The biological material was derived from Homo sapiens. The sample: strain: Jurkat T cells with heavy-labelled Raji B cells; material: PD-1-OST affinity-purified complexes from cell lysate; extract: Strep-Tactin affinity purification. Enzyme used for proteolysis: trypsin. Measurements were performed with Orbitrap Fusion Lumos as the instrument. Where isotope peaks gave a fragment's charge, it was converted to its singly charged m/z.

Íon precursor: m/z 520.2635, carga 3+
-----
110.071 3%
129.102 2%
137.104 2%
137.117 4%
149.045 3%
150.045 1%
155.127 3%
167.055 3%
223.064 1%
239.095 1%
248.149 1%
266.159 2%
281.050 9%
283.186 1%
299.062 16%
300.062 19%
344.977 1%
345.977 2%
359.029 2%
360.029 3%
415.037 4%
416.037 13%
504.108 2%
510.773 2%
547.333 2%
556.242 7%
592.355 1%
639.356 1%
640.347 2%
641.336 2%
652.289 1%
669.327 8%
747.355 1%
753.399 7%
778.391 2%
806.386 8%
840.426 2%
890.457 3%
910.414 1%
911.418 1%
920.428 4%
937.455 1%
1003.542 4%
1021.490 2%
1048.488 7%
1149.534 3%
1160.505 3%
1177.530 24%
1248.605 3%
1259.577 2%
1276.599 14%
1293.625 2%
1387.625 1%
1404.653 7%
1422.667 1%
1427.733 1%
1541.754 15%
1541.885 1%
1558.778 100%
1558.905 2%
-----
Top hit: R(+10.01)MEELHNQEVQK(+8.01), probability 99%
PTMs: a heavy SILAC label on R1 and a heavy SILAC label on K12
Molecular formula: C51[13C]12H105N15[15N]6O22S
Mass error: -0.1 ppm
Intensity explained: 64%
Bonds covered: 8 of 11
Protein's organism: Homo sapiens
Neutral mass: 1557.769 Da
Stretches of unproven order: R1-E4
Marked peaks:
- immonium H, 110.071
- y1-H2O, 137.117
- y1, 155.127
- y2-NH3, 266.159
- y2, 283.186
- b4, 556.242
- y5, 639.356
- a5, 641.336
- b5, 669.327
- y6, 753.399
- a6, 778.391
- b6, 806.386
- y7, 890.457
- b7, 920.428
- y8, 1003.542
- b8, 1048.488
- a9, 1149.534
- b9-NH3, 1160.505
- b9, 1177.530
- a10, 1248.605
- b10-NH3, 1259.577
- b10, 1276.599
- b11-NH3, 1387.625
- b11, 1404.653
- precursor, 1558.778